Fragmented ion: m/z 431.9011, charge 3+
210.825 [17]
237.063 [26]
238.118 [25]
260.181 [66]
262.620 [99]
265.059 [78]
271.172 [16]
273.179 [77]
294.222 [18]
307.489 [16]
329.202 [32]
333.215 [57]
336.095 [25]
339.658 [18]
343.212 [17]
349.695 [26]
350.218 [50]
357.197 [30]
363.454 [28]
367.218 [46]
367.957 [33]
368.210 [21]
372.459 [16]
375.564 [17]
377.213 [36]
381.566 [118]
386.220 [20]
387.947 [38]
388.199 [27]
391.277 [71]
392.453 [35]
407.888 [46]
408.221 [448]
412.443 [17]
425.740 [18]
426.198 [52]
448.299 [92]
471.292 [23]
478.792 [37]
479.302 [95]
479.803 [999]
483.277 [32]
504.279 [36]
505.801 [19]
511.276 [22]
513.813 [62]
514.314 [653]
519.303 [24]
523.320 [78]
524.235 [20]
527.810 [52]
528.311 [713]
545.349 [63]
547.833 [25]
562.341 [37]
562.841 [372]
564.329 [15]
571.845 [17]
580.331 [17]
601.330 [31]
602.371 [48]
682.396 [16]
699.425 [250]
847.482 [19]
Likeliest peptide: APS[+79.9663]PR[+6.0201]PGPGPLR[+6.0201], probability 0.99
Calculated mass: 1292.6793 Da
Share of listed intensity explained: 61%
Bond coverage: 8 of 11
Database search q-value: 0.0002
What each peak is: 294.222 (y2) | 391.277 (y3) | 448.299 (y4) | 545.349 (y5) | 273.179 (y5^2) | 602.371 (y6) | 699.425 (y7) | 350.218 (y7^2) | 479.803 (y9^2) | 408.221 (y11^3) | 336.095 (b3) | 682.396 (y7-17) | 471.292 (y9-17^2) | 514.314 (y10-98^2) | 562.841 (y11-98^2) | 238.118 (b3-98) | 237.063 (internal PS[+79.9663]-28) | 260.181 (internal PR[+6.0201]) | 265.059 (internal PS[+79.9663]) | 524.235 (internal PS[+79.9663]PR[+6.0201])

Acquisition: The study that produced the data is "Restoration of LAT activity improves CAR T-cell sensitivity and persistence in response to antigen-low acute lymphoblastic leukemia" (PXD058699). Source species: Homo sapiens. Sample conditions: strain: Jurkat (CD22BBz CAR clone) co-incubated with NALM6; material: cells; time: 15 min co-incubation; extract: phosphopeptides (TiO2 and Fe-NTA enrichment); fraction: high pH fraction 6. The digest was prepared with trypsin. Acquired on Q Exactive HF-X with HCD.